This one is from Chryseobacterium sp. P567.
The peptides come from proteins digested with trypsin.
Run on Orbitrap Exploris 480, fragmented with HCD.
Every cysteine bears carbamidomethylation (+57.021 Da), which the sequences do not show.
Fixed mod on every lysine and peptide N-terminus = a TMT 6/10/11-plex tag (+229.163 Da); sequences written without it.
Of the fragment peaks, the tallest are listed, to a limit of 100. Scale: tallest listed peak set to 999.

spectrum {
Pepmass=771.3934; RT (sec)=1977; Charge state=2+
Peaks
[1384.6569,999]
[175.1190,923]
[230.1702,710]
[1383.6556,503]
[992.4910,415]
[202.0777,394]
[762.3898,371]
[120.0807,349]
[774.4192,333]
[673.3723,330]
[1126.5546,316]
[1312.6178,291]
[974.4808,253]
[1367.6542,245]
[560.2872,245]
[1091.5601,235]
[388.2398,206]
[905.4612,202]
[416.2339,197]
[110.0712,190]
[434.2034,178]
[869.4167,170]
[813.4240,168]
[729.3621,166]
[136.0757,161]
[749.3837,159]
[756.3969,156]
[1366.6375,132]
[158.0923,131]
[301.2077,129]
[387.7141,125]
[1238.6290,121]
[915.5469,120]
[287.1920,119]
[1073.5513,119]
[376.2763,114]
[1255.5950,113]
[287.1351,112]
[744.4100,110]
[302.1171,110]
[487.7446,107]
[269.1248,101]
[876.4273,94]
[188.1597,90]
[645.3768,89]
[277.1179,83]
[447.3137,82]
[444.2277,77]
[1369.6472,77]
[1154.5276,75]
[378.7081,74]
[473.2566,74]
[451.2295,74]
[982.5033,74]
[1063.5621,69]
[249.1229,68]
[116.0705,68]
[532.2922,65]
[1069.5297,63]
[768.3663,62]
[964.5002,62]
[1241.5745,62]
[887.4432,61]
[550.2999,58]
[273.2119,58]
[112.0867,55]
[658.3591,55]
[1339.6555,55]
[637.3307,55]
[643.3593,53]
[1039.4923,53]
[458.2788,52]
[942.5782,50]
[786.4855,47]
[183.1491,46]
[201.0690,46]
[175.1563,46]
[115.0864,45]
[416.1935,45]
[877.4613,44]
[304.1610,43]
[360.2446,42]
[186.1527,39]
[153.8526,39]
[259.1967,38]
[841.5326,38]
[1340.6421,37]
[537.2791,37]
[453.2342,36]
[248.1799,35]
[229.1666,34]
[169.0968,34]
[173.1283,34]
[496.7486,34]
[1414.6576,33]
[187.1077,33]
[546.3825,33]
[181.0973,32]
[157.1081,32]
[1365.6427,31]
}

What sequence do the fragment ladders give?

The uncharged mass of the precursor at m/z 771.3934 (2+) is 1540.772 Da.

Take water plus a proton (19.018) as the start and read the y series from the C-terminus:
y1 175.1190: +156.1012 = R
y2 304.1610: +129.0420 = E
y3 451.2295: +147.0685 = F
y4 550.2999: +99.0704 = V
y5 637.3307: +87.0308 = S
y 1069.5297: +432.1990 = an unresolved gap
y 1126.5546: +57.0249 = G
y 1255.5950: +129.0404 = E
Subtracting the last y ion from MH+: 286.18 = G with the terminal +229.16

b series read N-terminus first; origin at a proton (1.007):
b1 287.1920: +286.1847 = G with the terminal +229.16
b2 416.2339: +129.0419 = E
b3 473.2566: +57.0227 = G
b 905.4612: +432.2046 = an unresolved gap
b 992.4910: +87.0298 = S
b 1091.5601: +99.0691 = V
b 1238.6290: +147.0689 = F
End of the b ladder to MH+ - H2O: 285.14 = a gap that may be E + R, or V + W (this step gives no order)

That gives GEG<gap 432.2046>SVFER; these steps do not settle the rest.

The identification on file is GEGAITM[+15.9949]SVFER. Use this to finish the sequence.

432.2046 = AITM[+15.9949] (calculated 432.204)
Its calculated mass is 1540.776 Da, and the precursor gives 1540.772.

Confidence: 0.99
Labelled peaks: y1 175.1190, cleaved tag 230.1702, b8 992.4910, precursor-H2O^2 762.3898, Imm-F 120.0807, y10 1126.5546, b8-H2O 974.4808, b9 1091.5601, a2 388.2398, b7 905.4612, b2 416.2339, y3-NH3 434.2034, y1-NH3 158.0923, b10 1238.6290, b1 287.1920, b9-H2O 1073.5513, y11 1255.5950, y2-NH3 287.1351, b3 473.2566, y3 451.2295, a9 1063.5621, y4-H2O 532.2922, y9 1069.5297, a8 964.5002, b7-H2O 887.4432, y4 550.2999, Imm-R-NH3 112.0867, y5 637.3307, a7 877.4613, y2 304.1610, a1 259.1967, y1-H2O 157.1081